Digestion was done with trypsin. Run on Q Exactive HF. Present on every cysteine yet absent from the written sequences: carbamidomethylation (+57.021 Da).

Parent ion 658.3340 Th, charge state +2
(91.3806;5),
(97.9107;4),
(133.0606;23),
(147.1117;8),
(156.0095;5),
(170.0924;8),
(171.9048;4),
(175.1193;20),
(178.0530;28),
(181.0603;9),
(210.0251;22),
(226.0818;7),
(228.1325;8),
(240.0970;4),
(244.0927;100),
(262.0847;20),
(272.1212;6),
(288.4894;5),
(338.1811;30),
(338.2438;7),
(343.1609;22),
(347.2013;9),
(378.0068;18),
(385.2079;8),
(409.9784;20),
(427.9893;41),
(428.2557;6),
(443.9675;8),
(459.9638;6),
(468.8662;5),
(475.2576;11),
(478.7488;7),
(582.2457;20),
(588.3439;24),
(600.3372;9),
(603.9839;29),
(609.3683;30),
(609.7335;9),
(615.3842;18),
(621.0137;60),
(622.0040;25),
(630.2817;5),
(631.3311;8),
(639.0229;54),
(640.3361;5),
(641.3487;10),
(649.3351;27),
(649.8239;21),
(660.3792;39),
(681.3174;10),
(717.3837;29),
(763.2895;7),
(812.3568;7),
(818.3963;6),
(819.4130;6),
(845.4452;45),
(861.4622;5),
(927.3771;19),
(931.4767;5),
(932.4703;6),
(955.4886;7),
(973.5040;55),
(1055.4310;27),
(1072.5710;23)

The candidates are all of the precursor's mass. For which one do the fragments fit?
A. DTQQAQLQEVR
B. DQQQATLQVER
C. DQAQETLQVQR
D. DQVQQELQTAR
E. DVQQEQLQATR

Result: D, DQVQQELQTAR.

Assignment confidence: 99%
Identified fragments: y1 (175.1193), b2-H2O (226.0818), b2 (244.0927), b3 (343.1609), y3 (347.2013), y4 (475.2576), y8-NH3 2+ (478.7488), b5-NH3 (582.2457), y5 (588.3439), precursor-H2O 2+ (649.3351), precursor-NH3 2+ (649.8239), y6 (717.3837), y7 (845.4452), y8-H2O (955.4886), y8 (973.5040), y9 (1072.5710)